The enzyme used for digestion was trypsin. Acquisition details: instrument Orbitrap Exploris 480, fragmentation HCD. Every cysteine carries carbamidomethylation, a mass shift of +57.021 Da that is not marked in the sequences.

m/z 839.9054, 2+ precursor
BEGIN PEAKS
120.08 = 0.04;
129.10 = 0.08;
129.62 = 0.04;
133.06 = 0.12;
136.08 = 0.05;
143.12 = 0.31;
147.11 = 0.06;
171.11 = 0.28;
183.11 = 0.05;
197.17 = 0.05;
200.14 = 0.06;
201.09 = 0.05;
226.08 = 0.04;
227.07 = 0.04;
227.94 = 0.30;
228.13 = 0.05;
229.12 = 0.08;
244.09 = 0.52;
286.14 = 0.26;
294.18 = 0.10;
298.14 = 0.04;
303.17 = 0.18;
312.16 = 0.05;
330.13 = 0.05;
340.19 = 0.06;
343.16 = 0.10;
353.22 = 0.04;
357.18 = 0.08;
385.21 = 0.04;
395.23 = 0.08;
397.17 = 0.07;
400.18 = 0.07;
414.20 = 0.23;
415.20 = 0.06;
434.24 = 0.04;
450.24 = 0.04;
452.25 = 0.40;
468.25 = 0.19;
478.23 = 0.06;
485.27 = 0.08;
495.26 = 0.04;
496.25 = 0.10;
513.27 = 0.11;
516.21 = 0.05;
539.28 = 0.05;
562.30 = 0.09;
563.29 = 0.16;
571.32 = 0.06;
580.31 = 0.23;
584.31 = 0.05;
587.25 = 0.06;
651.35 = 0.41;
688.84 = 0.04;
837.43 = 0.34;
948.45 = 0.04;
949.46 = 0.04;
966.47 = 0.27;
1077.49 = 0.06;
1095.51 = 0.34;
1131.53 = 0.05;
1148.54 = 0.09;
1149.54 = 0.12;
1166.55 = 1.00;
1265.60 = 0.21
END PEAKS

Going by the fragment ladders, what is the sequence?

A precursor at m/z 839.9054 with charge 2+ means a neutral mass of 1677.796 Da.

Stepping through the y ions from the C-terminus, beginning from water plus a proton (19.018):
y1 147.11: +128.09 = K
y2 294.18: +147.07 = F
y3 395.23: +101.05 = T
y4 452.25: +57.02 = G
y5 580.31: +128.06 = Q
y6 651.35: +71.04 = A
y7 837.43: +186.08 = W
y8 966.47: +129.04 = E
y9 1095.51: +129.04 = E
y10 1166.55: +71.04 = A
y11 1265.60: +99.05 = V
Subtract the last y ion from the whole peptide (MH+): 413.20 = a gap (residues unknown)

b series, N-terminal end first, starting from the mass of a proton (1.007):
b2 171.11: +170.10 = maybe A + V, or G + L/I; order not shown
b3 286.14: +115.03 = D
b4 414.20: +128.06 = Q
b5 513.27: +99.07 = V
b6 584.31: +71.04 = A

From these steps alone: <gap 170.10>DQVAEEWAQGTFK.

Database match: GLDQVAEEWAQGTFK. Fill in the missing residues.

170.10 = GL (calculated 170.106)
The whole peptide comes to 1677.800 Da, against 1677.796 measured.

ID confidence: firm
Identified fragments: 147.11 = y1; 294.18 = y2; 395.23 = y3; 452.25 = y4; 580.31 = y5; 651.35 = y6; 837.43 = y7; 966.47 = y8; 1095.51 = y9; 1166.55 = y10; 1265.60 = y11; 171.11 = b2; 286.14 = b3; 414.20 = b4; 513.27 = b5; 584.31 = b6; 129.10 = y1-H2O; 434.24 = y4-H2O; 562.30 = y5-H2O; 563.29 = y5-NH3; 948.45 = y8-H2O; 1077.49 = y9-H2O; 1148.54 = y10-H2O; 1149.54 = y10-NH3; 688.84 = y12-NH3^2; 397.17 = b4-NH3; 495.26 = b5-H2O; 496.25 = b5-NH3; 143.12 = a2; 485.27 = a5; 200.14 = int(QV-CO); 201.09 = int(AE); 228.13 = int(QV); 229.12 = int(LD); 244.09 = int(DQ); 330.13 = int(AEE); 343.16 = int(DQV); 357.18 = int(LDQ); 516.21 = int(AEEW); 120.08 = immonium F; 949.46 = y8-H2O+i